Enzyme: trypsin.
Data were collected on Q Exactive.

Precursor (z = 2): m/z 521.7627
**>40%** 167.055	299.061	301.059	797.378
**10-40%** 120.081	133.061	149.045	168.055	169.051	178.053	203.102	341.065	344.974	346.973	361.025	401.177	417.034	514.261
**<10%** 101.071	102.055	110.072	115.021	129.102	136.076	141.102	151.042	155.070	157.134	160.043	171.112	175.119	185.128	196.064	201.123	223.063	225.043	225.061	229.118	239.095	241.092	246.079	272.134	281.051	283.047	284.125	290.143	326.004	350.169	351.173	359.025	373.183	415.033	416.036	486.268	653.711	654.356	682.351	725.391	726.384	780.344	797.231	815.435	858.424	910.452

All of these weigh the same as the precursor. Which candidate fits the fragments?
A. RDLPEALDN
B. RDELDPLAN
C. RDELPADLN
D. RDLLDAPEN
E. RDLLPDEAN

Answer: C, RDELPADLN. The b and y ion matches total 4 for A, 5 for B, 7 for C, 3 for D and 3 for E.

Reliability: confident
Interpreted peaks: 133.061 = y1, 272.134 = b2, 401.177 = b3, 514.261 = b4, 682.351 = b6, 797.378 = b7, 910.452 = b8, 229.118 = y2-17, 780.344 = b7-17, 373.183 = a3, 486.268 = a4, 654.356 = a6, 102.055 = immonium E